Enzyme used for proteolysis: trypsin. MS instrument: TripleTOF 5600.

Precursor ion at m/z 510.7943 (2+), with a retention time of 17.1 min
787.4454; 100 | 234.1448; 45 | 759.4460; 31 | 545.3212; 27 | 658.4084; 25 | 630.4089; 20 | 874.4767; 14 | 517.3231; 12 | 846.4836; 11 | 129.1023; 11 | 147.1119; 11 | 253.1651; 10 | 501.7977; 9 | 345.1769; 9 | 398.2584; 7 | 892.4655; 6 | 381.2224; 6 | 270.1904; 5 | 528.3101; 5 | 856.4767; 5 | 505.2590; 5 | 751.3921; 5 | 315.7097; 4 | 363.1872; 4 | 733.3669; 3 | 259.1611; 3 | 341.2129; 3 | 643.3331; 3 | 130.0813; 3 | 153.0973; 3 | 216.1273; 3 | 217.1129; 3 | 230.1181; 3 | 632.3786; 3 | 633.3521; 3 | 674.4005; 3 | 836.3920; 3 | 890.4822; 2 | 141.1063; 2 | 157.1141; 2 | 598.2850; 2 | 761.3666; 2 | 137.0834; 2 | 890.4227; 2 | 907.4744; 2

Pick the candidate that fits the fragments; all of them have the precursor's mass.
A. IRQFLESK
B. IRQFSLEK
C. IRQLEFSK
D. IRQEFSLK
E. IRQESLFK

It's A: IRQFLESK. A count of matched b and y ions gives 10 for A, 6 for B, 7 for C, 5 for D and 5 for E.

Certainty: almost certain
Matched peaks: 129.1023 y_1-H2O; 147.1119 y_1; 234.1448 y_2; 253.1651 b_2-NH3; 270.1904 b_2; 345.1769 y_3-H2O; 363.1872 y_3; 381.2224 b_3-NH3; 398.2584 b_3; 501.7977 parent-H2O++; 517.3231 a_4; 545.3212 b_4; 630.4089 a_5; 658.4084 b_5; 751.3921 y_6; 759.4460 a_6; 787.4454 b_6; 846.4836 a_7; 856.4767 b_7-H2O; 874.4767 b_7; 890.4822 y_7-NH3